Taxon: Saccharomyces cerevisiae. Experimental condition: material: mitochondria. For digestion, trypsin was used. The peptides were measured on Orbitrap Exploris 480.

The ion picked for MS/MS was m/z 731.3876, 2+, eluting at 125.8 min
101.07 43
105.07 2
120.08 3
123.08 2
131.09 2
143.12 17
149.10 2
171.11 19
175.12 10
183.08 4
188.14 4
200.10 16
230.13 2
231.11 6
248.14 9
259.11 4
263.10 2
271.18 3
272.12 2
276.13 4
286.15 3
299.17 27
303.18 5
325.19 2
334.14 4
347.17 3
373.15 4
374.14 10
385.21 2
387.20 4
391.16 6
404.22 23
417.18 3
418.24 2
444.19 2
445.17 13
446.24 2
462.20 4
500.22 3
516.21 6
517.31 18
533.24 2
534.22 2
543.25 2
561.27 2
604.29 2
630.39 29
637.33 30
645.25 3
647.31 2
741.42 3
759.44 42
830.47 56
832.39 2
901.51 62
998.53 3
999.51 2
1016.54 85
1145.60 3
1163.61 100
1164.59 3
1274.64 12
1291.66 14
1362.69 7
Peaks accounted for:
mz,ion
101.07,imm(Q)
120.08,imm(F)
143.12,a2
171.11,b2
175.12,y1
200.10,int. AQ
248.14,int. QF-CO
263.10,int. FD
271.18,a3
272.12,int. AAE
276.13,int. QF
286.15,y2-NH3
299.17,b3
303.18,y2
334.14,int. FDA
347.17,int. AQF
385.21,int. AAEL
387.20,y3-NH3
391.16,int. QFD
404.22,y3
418.24,a4
446.24,b4
462.20,int. AQFD
517.31,y4
543.25,b5-H2O
561.27,b5
630.39,y5
637.33,y11-H2O(2+)
741.42,y6-H2O
759.44,y6
830.47,y7
832.39,b8
901.51,y8
998.53,y9-H2O
999.51,y9-NH3
1016.54,y9
1145.60,y10-H2O
1163.61,y10
1274.64,y11-NH3
1291.66,y11
1362.69,y12
Best candidate: VAQFDAAELITQR 0.99
Mods: none | Mass error: -1.2 ppm | Intensity explained: 89% | Bonds covered: 12 of 12 | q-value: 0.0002 | Source protein: Prohibitin-1 (PHB1, P40961) | Location: 133-145 | Organism: Saccharomyces cerevisiae | Neutral mass: 1460.761 Da | Order not fixed by the main ion series: none